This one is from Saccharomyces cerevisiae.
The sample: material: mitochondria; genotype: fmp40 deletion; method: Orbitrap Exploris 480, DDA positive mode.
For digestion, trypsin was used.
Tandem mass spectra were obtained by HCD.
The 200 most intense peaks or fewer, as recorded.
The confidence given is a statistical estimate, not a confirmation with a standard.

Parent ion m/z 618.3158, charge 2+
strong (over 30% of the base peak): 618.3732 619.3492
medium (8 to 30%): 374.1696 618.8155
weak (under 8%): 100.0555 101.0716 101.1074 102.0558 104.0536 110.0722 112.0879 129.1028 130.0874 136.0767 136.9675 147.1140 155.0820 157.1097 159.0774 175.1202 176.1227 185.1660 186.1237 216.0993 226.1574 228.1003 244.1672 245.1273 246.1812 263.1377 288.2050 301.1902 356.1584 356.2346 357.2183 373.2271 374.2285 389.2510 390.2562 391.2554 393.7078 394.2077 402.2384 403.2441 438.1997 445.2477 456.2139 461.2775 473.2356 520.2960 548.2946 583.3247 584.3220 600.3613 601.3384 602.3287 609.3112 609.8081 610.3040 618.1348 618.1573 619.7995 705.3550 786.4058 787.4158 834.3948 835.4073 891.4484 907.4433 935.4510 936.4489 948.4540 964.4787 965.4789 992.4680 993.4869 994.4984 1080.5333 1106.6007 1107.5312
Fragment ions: 147.1140 [y1], 244.1672 [y2], 301.1902 [y3], 402.2384 [y4], 705.3550 [b5], 834.3948 [b6], 935.4510 [b7], 992.4680 [b8], 129.1028 [y1-H2O], 130.0874 [y1-NH3], 226.1574 [y2-H2O], 473.2356 [b3-NH3], 964.4787 [a8], 609.3112 [prec-H2O(2+)], 609.8081 [prec-NH3(2+)], 101.0716 [immonium Q], 101.1074 [immonium K], 102.0558 [immonium E], 112.0879 [immonium R-NH3], 403.2441 [y4+i], 610.3040 [prec-NH3(2+)+i], 936.4489 [b7+i], 965.4789 [a8+i]
Interpretation: RFWQSETGPK - near certain, 99%
Mods: none | Elemental formula: C56H82N16O16 | Monoisotopic mass: 1234.6095 Da | Matched intensity: 17% | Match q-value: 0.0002 | From protein: Mitochondrial pyruvate carrier 2 (MPC2, P38857) | Stretches of unproven order: R1-S5